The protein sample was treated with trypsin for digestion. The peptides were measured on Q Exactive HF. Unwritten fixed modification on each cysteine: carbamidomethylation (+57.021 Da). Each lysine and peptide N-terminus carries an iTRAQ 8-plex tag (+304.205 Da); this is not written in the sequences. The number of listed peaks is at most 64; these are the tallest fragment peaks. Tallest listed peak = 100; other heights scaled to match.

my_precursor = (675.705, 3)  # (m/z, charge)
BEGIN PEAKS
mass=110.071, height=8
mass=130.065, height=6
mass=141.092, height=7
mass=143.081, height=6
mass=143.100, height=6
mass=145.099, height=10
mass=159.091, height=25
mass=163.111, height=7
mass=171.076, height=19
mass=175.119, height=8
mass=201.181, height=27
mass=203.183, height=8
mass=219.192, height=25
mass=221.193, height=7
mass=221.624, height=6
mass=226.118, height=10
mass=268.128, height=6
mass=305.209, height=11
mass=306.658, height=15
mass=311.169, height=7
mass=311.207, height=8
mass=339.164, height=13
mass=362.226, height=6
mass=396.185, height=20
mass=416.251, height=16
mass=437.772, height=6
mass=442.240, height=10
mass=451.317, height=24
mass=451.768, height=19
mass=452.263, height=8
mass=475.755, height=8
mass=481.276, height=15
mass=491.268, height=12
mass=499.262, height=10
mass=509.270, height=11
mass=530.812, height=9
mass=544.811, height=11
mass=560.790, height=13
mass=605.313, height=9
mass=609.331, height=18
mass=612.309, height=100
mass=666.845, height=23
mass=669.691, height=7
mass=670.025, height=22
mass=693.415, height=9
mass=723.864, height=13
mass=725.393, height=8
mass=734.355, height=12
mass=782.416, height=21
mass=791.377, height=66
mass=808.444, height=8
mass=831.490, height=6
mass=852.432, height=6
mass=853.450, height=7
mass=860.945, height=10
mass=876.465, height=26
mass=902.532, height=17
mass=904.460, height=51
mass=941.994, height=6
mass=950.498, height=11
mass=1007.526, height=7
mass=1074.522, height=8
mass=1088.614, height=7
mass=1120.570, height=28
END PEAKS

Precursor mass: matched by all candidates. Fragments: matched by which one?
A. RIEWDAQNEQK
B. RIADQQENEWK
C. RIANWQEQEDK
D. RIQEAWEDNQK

Option: D; peptide: RIQEAWEDNQK.

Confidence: 0.99
Annotated peaks:
Imm-W: 159.091
whole tag: 305.209
b4++: 416.251
y1: 451.317
b5++: 451.768
b6++: 544.811
b7++: 609.331
b8++: 666.845
precursor-H2O+++: 669.691
precursor-NH3+++: 670.025
y3: 693.415
b9++: 723.864
y4: 808.444
b4: 831.490
b5: 902.532
b6: 1088.614